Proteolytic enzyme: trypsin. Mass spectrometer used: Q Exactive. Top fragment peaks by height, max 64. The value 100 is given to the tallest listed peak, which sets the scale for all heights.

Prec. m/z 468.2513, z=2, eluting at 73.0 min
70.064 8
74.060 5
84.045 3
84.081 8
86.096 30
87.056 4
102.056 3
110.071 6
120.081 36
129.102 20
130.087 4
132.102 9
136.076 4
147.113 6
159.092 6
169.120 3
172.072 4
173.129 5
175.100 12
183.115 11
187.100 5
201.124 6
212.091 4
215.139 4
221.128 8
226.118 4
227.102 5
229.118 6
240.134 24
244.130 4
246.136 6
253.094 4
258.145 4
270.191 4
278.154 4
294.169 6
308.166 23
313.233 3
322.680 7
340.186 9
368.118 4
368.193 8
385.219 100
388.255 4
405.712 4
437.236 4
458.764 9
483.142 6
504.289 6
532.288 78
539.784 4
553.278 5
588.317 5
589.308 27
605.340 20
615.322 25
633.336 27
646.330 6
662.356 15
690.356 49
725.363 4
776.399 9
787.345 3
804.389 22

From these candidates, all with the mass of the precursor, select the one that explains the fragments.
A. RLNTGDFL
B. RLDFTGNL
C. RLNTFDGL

Final answer: B, RLDFTGNL.

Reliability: very high, 99%
Annotation:
- 132.102: y1
- 270.191: b2
- 385.219: b3
- 532.288: b4
- 633.336: b5
- 690.356: b6
- 229.118: y2-NH3
- 368.193: b3-NH3
- 615.322: b5-H2O
- 308.166: b5-H2O++
- 605.340: a5
- 172.072: internal-GN
- 74.060: immonium T
- 86.096: immonium L/I
- 87.056: immonium N
- 120.081: immonium F